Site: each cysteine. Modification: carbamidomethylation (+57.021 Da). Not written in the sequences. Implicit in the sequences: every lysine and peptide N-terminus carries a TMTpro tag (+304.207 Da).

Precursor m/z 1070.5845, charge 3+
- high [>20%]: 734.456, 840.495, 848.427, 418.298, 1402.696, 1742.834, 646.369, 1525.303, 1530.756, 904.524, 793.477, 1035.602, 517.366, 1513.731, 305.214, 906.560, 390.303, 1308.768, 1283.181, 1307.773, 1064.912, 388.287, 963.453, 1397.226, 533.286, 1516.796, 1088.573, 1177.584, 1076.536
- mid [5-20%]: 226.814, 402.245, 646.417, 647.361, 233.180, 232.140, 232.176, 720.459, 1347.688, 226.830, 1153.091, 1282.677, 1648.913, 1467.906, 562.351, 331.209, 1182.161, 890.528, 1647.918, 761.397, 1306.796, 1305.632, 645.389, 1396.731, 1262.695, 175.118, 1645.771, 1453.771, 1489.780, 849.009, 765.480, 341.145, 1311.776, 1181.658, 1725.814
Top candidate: IVEFIEKPDQPQTLDSDIMAVGR
Certainty: more likely than not
Close rivals: IVEFIEKPDQPQTLDSDLMAVGR (less likely)
Fragment ions under the best match: 175.118 = y1, 232.140 = y2, 305.214 = intact tag, 331.209 = y3, 341.145 = int PDQ, 390.303 = a1, 402.245 = y4, 418.298 = b1, 517.366 = b2, 533.286 = y5, 562.351 = int EK, 645.389 = int KPD, 646.369 = y6, 734.456 = b7++, 761.397 = y7, 765.480 = a4, 793.477 = b4, 840.495 = b9++, 848.427 = y8, 904.524 = b10++, 906.560 = b5, 963.453 = y9, 1035.602 = b6, 1064.912 = parent-NH3+++, 1076.536 = y10, 1177.584 = y11, 1181.658 = b15++, 1182.161 = b15++ iso1, 1282.677 = b17++, 1283.181 = b17++ iso1, 1305.632 = y12, 1396.731 = y22++, 1397.226 = y22++ iso1, 1402.696 = y13, 1467.906 = b7, 1513.731 = y14-NH3, 1530.756 = y14, 1645.771 = y15, 1725.814 = y16-NH3, 1742.834 = y16

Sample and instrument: The digesting enzyme was trypsin. What were the spectra measured on? Orbitrap Fusion Lumos.